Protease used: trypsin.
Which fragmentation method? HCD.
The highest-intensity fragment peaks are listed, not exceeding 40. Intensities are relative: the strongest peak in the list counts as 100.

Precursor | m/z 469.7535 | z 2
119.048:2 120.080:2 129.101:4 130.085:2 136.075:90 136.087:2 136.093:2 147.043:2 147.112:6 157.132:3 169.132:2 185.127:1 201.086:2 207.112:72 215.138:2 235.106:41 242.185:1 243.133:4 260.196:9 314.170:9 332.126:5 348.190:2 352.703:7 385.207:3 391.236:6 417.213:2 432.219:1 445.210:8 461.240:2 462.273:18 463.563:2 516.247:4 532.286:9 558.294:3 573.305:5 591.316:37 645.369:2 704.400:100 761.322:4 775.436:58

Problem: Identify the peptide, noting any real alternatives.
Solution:
#1 YAIEAMLK - 99%

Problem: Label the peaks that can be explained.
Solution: 129.101 y1-H2O; 130.085 y1-NH3; 136.075 Y immonium; 147.112 y1; 157.132 int(AI-CO); 185.127 int(AI); 201.086 int(EA); 207.112 a2; 215.138 int(IE-CO); 235.106 b2; 242.185 y2-H2O; 243.133 int(IE); 260.196 y2; 314.170 int(AIE); 332.126 int(EAM); 348.190 b3; 352.703 y6 2+; 385.207 int(AIEA); 391.236 y3; 445.210 int(IEAM); 461.240 p-NH3 2+; 462.273 y4; 573.305 y5-H2O; 591.316 y5; 704.400 y6; 775.436 y7

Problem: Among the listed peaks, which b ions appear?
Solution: b2 and b3.

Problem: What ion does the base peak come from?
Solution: At m/z 704.400: y6, corresponding to the last 6 residues (IEAMLK), charge 1+.